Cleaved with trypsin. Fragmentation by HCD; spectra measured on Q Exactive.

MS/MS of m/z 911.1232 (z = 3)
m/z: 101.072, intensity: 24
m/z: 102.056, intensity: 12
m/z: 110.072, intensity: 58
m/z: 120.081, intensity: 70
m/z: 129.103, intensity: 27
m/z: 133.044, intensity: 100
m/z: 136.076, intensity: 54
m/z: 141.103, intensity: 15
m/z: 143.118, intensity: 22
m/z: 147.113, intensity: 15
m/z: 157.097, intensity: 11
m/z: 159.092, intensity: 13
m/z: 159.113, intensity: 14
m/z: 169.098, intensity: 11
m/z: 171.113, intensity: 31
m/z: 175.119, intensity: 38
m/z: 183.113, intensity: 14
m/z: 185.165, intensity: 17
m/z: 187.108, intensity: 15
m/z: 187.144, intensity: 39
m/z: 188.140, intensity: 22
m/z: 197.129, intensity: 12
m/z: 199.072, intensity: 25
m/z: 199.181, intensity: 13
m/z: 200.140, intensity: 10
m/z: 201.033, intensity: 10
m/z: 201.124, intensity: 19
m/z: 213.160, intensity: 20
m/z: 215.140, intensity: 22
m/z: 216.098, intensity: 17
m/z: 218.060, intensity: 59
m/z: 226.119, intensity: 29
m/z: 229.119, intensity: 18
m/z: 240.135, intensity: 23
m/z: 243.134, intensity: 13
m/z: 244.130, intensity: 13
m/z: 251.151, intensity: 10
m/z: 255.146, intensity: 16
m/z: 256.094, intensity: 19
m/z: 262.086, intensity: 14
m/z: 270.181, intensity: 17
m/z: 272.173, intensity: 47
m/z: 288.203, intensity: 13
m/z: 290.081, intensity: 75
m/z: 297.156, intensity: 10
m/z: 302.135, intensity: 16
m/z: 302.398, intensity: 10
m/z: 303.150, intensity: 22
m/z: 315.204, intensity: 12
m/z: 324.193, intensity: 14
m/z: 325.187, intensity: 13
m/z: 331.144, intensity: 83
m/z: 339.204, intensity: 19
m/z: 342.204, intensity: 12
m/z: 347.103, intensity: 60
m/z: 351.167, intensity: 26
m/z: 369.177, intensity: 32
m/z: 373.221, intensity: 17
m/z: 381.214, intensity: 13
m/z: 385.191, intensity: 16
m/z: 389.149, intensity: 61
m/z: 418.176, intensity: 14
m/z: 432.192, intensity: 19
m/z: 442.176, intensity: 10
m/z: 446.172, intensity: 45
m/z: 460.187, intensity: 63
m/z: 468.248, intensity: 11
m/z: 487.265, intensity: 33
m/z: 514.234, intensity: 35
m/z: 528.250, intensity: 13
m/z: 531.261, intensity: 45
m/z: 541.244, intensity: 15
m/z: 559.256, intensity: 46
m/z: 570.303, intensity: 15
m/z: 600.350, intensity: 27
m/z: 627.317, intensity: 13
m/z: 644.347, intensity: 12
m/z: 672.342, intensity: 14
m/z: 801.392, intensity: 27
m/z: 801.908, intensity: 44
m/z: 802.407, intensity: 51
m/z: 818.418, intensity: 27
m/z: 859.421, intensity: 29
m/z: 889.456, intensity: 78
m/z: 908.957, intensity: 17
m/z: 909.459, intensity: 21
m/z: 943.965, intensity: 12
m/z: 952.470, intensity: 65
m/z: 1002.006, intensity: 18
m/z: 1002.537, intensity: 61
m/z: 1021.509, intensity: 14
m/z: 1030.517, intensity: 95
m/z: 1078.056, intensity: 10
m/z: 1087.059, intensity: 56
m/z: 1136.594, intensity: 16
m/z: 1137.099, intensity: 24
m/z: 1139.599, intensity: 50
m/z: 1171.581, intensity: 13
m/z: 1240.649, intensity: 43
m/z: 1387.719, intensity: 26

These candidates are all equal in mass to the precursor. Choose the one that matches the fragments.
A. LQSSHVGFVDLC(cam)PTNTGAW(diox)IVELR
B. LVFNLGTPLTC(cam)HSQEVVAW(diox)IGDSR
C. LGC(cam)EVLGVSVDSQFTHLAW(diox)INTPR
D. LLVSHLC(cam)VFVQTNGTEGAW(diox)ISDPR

The answer is C. b and y ions with a match: 3 for A, 2 for B, 25 for C and 2 for D.

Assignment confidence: good
Fragment ions: immonium Q at 101.072; immonium E at 102.056; immonium H at 110.072; immonium F at 120.081; int GV-CO at 129.103; immonium C(cam) at 133.044; a2 at 143.118; int GV at 157.097; immonium W at 159.092; int VS-CO at 159.113; int VS-H2O at 169.098; b2 at 171.113; y1 at 175.119; int VL-CO at 185.165; int VS at 187.108; int EV-CO at 201.124; int VL at 213.160; int SQ at 216.098; int GC(cam) at 218.060; int GVS-H2O at 226.119; int EV at 229.119; int GVS at 244.130; int HL at 251.151; y2-NH3 at 255.146; int C(cam)E-CO at 262.086; int VLG at 270.181; y2 at 272.173; int C(cam)E at 290.081; int SVD at 302.135; a3 at 303.150; int EVL-H2O at 324.193; b3 at 331.144; int EVL at 342.204; int GC(cam)E at 347.103; y3 at 373.221; int C(cam)EV at 389.149; a4 at 432.192; b4-H2O at 442.176; int GC(cam)EV at 446.172; b4 at 460.187; y4 at 487.265; a5 at 531.261; b5-H2O at 541.244; b5 at 559.256; y9²⁺ at 570.303; y5 at 600.350; a6 at 644.347; b6 at 672.342; y6-NH3 at 801.392; y13²⁺ at 801.908; y13²⁺ 13C at 802.407; y6 at 818.418; y14²⁺ at 859.421; y7 at 889.456; y15²⁺ at 908.957; y15²⁺ 13C at 909.459; y16-NH3²⁺ at 943.965; y16²⁺ at 952.470; y17²⁺ at 1002.006; y8 at 1002.537; y18-H2O²⁺ at 1021.509; y18²⁺ at 1030.517; y19-H2O²⁺ at 1078.056; y19²⁺ at 1087.059; y20²⁺ at 1136.594; y20²⁺ 13C at 1137.099; y9 at 1139.599; y10 at 1240.649; y11 at 1387.719